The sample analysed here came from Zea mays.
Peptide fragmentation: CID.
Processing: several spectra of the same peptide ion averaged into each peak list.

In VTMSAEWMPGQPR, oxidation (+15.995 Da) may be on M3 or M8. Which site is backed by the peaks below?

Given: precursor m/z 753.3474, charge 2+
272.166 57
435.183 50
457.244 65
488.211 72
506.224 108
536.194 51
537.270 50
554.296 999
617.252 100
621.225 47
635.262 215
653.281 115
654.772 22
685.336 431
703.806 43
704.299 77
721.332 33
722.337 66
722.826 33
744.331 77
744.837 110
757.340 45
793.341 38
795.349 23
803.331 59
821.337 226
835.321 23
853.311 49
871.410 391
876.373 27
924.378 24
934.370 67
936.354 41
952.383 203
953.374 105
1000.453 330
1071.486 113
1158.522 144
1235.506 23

The modification must be on M3, not on M8, to fit y6 at 685.336, y7 at 871.410 and y8 at 1000.453. The modification is assigned to M3: VTM[Oxidation]SAEWMPGQPR.

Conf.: confident
Fragment ions: 272.166 is y2; 435.183 is b4; 457.244 is y4; 488.211 is b5-H2O; 506.224 is b5; 537.270 is y5-NH3; 554.296 is y5; 617.252 is b6-H2O; 635.262 is b6; 653.281 is y11^2+; 685.336 is y6; 703.806 is y12^2+; 721.332 is p-CH4SO^2+; 744.331 is p-H2O^2+; 744.837 is p-H2O^2+ isotope; 757.340 is b7-CH4SO; 793.341 is a7; 803.331 is b7-H2O; 821.337 is b7; 871.410 is y7; 924.378 is a8; 934.370 is b8-H2O; 952.383 is b8; 953.374 is b8 isotope; 1000.453 is y8; 1071.486 is y9; 1158.522 is y10